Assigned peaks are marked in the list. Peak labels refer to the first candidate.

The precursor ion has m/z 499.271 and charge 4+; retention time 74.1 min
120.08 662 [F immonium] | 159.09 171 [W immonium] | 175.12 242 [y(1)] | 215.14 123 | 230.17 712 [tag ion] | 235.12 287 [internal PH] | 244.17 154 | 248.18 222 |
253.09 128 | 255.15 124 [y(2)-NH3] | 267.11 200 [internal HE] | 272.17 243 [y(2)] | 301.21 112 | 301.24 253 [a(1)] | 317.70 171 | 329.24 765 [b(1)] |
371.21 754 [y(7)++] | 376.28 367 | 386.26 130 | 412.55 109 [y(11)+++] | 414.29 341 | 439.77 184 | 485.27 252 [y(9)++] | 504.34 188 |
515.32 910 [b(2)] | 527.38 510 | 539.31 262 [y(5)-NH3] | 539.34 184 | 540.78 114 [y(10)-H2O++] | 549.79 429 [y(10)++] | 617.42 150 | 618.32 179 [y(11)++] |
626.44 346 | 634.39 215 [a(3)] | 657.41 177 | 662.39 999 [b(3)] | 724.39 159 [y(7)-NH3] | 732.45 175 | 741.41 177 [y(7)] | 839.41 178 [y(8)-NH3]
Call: [+229.1629]-VWFPHELDGQGARPR
How sure: 0.99
Modifications: a TMT 6/10/11-plex tag on the N-terminus
Formula: C88[13C]4H137N26[15N]O23
Calculated mass: 1993.0485 Da
Share of listed intensity explained: 70%
Backbone bonds with an ion: 9 of 14
Observed mass: 1993.055 Da
Residues the ladder does not order: L7-D8, G9-R13

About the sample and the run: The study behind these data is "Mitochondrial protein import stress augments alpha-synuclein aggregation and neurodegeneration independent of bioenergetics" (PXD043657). The sample material stems from Mus musculus. Recorded for this sample: material: spinal cord, Triton X-100 insoluble fraction; extract: 0.5% Triton X-100 insoluble fraction. Enzyme: trypsin. The instrument in this experiment was Orbitrap Fusion Lumos.